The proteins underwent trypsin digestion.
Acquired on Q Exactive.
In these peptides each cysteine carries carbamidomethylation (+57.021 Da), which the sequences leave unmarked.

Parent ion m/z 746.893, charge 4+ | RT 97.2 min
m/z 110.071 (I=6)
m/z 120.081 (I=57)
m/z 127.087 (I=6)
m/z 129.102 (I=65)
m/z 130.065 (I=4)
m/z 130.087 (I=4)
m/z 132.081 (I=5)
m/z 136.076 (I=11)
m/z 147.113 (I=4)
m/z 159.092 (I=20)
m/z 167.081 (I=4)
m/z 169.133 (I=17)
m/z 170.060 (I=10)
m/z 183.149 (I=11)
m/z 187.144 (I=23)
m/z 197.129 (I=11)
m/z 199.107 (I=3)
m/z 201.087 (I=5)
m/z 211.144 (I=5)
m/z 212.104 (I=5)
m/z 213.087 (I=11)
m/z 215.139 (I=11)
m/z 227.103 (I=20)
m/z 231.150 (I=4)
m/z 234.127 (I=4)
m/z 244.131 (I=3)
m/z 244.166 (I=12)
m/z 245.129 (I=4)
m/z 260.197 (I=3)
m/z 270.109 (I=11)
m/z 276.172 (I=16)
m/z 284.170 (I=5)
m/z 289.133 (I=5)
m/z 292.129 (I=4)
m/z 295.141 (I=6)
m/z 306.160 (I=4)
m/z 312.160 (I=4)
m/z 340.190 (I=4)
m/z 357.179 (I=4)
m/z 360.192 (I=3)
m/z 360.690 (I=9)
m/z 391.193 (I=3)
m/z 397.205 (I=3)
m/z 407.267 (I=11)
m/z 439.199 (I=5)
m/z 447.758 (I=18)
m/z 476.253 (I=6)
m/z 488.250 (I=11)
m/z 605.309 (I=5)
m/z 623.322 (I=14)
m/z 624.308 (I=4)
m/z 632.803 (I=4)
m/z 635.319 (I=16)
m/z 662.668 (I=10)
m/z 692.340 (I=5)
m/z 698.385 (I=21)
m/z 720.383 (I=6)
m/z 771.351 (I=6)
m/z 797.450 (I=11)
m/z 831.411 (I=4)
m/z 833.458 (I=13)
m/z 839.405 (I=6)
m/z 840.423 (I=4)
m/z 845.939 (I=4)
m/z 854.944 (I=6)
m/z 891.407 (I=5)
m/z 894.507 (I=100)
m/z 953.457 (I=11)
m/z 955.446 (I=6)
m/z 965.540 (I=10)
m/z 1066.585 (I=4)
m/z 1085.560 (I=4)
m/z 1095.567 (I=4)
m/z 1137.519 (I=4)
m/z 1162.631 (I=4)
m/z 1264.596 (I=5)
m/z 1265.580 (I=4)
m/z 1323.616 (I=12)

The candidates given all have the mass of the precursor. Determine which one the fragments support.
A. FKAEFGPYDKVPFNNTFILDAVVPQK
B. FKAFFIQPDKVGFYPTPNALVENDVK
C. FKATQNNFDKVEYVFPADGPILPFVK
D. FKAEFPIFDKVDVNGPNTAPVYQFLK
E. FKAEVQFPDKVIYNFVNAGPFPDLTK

It's D: FKAEFPIFDKVDVNGPNTAPVYQFLK. Totals of matched b and y ions: 6 for A, 2 for B, 4 for C, 17 for D and 4 for E.

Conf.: 99%
Assigned peaks:
| m/z | ion |
|---|---|
| 120.08 | Imm-F |
| 129.10 | y1-H2O |
| 130.09 | y1-NH3 |
| 136.08 | Imm-Y |
| 147.11 | y1 |
| 169.13 | PV-CO internal |
| 183.15 | PI-CO internal |
| 197.13 | PV internal |
| 201.09 | AE internal |
| 211.14 | PI internal |
| 212.10 | PN internal |
| 244.13 | DK internal |
| 245.13 | FP internal |
| 260.20 | y2 |
| 276.17 | b2 |
| 292.13 | YQ internal |
| 312.16 | b5 2+ |
| 360.19 | PVY internal |
| 360.69 | b6 2+ |
| 407.27 | y3 |
| 439.20 | YQF internal |
| 447.76 | y7 2+ |
| 476.25 | b4 |
| 488.25 | PVYQ internal |
| 605.31 | b5-H2O |
| 623.32 | b5 |
| 635.32 | PVYQF internal |
| 698.39 | y5 |
| 720.38 | b6 |
| 797.45 | y6 |
| 833.46 | b7 |
| 845.94 | b15-NH3 2+ |
| 894.51 | y7 |
| 965.54 | y8 |
| 1066.59 | y9 |
| 1085.56 | b20-H2O 2+ |
| 1095.57 | b9 |
| 1162.63 | y10-H2O |